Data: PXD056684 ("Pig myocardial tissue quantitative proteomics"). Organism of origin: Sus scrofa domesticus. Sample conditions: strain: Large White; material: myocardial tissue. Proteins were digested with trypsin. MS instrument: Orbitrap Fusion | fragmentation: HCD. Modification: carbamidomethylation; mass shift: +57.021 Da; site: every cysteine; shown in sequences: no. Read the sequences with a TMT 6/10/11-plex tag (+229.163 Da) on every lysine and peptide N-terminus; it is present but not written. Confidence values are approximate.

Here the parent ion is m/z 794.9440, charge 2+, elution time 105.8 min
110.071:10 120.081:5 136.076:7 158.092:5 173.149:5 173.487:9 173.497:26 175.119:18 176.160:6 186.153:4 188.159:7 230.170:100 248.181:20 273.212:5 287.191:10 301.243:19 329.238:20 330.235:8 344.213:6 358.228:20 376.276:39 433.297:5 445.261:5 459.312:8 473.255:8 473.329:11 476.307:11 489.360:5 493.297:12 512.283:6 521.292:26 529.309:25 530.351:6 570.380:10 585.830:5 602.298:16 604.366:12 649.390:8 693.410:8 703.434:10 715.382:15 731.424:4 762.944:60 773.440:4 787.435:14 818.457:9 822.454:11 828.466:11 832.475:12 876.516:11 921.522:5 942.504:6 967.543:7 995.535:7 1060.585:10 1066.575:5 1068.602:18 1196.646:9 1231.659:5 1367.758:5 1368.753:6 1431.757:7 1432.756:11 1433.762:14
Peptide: GAYPLSIEPTGVR (0.99)
Modified residues: only the fixed ones
Calculated monoisotopic mass: 1587.8823 Da
Precursor mass error: -5.6 ppm
Intensity explained: 36%
Cleavages seen: 7 of 12
Measured neutral mass: 1587.873 Da
Order not fixed by the main ion series: P4-L5, I7-E8, P9-V12
Matched peaks: 175.119 is y(1), 529.309 is y(5), 1068.602 is y(10), 1231.659 is y(11), 287.191 is b(1), 358.228 is b(2), 521.292 is b(3), 731.424 is b(5), 818.457 is b(6), 1060.585 is b(8), 158.092 is y(1)-NH3, 512.283 is y(5)-NH3, 330.235 is a(2), 493.297 is a(3), 703.434 is a(5), 136.076 is immonium Y, 230.170 is whole tag